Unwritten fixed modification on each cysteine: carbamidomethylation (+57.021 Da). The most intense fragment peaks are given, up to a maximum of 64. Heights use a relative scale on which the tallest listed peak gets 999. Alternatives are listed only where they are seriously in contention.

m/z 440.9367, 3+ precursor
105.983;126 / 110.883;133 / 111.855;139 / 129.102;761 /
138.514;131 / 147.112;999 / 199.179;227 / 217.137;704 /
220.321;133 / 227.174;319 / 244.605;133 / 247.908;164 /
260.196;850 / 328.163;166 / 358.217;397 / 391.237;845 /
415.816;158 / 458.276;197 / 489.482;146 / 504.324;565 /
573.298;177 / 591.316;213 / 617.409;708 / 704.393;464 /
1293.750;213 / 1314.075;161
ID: KFLDSILIMLK, 99%
Chemical formula: C63H109N13O15S
Share of listed intensity explained: 71%
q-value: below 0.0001
Protein's organism: Nitrososphaera viennensis
Observed mass: 1319.788 Da
Stretches of unproven order: K1-S5
Peaks accounted for: 147.112 -> y1 | 260.196 -> y2 | 391.237 -> y3 | 504.324 -> y4 | 617.409 -> y5 | 591.316 -> b5 | 704.393 -> b6 | 129.102 -> y1-H2O | 573.298 -> b5-H2O | 199.179 -> internal IL-CO | 227.174 -> internal IL | 358.217 -> internal LIM

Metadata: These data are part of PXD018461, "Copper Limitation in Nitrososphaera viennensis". Source organism: Nitrososphaera viennensis EN76. The sample: strain: EN76; material: cells; treatment: copper limitation (TETA chelator); time: 13 days; extract: TRIzol protein extract. The proteins were cleaved with trypsin. Data acquired on Q Exactive Plus. Fragment peaks have been charge-reduced to 1+ wherever their charge could be determined.